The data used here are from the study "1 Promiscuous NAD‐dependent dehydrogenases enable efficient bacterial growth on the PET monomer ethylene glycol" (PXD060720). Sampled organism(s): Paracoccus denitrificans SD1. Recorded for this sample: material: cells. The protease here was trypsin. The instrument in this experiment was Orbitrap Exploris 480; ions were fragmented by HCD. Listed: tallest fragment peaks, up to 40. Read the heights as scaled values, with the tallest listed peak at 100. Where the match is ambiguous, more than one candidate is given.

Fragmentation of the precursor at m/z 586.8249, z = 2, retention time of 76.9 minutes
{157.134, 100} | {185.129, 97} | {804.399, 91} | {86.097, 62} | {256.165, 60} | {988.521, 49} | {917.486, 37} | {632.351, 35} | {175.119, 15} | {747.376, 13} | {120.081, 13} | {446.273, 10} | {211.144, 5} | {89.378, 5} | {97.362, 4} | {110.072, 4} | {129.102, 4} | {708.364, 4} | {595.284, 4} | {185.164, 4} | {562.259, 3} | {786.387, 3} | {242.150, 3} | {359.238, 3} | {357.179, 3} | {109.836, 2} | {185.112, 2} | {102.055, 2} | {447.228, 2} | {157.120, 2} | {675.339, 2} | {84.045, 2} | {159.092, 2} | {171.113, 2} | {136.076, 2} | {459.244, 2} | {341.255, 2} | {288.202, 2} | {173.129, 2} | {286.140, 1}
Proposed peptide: ALALGDWSALR
Reliability: almost certain
Formula: C53H85N15O15 | Theoretical neutral mass: 1171.6350 Da | Mass error: +0.2 ppm | Backbone bonds with an ion: 9 of 10 | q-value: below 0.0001 | From protein: Holliday junction branch migration complex subunit RuvA (ruvA, A1AZW3) | Organism: Paracoccus denitrificans | Measured neutral mass: 1171.635 Da | Order not shown by the fragments: A1-L2
Annotation:
86.097,L/I immonium
157.134,a2
159.092,W immonium
171.113,int LG
175.119,y1
185.129,b2
242.150,int ALG
256.165,b3
286.140,int LGD
288.202,y2
357.179,int ALGD
359.238,y3
446.273,y4
459.244,y8^2+
632.351,y5
747.376,y6
786.387,y7-18
804.399,y7
917.486,y8
988.521,y9